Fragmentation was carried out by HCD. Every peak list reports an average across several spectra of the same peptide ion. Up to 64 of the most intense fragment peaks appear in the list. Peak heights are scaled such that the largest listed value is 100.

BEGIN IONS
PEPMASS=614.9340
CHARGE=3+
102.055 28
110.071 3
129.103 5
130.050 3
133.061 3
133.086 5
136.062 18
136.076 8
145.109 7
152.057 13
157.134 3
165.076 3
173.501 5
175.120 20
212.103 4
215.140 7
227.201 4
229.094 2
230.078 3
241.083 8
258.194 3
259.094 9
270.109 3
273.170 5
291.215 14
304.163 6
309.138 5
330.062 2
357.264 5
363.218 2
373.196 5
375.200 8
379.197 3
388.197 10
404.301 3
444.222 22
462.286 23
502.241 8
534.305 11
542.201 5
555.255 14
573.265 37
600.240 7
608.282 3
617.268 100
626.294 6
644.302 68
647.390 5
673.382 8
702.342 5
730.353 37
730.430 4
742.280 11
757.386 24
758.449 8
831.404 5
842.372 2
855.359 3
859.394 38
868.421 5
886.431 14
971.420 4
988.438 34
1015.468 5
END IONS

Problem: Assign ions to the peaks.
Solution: y1 +R 175.120, y2 +E 304.163, y3 +A 375.200, y4 +S(ph) 542.201, y6 +AE 742.280, y7 +L 855.359, b1 +(itraq4)-Q 273.170, b2 +D 388.197, b3 +N 502.241, b4 +D 617.268, b5 +L 730.353, b6 +E 859.394, b7 +E 988.438, y4-H3PO4 444.222, y5-H3PO4 573.265, y6-H3PO4 644.302, y7-H3PO4 757.386, y7-H3PO4++ 379.197, y8-H3PO4 886.431, y9-H3PO4 1015.468, b4-NH3 600.240, b6-NH3 842.372, b7-NH3 971.420, a6 831.404, int(DN) 230.078, int(EE-H2O) 241.083, int(EE) 259.094, immonium E 102.055, whole tag 145.109

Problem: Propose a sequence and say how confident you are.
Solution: (itraq4)-QDNDLEELAES(ph)AER
Estimated probability: 99%
Alternatives: none found

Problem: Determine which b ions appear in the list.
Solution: b1, b2, b3, b4, b5, b6 and b7.

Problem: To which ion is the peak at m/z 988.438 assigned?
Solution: m/z 988.438 = b7; the first 7 residues (QDNDLEE), charge 1+.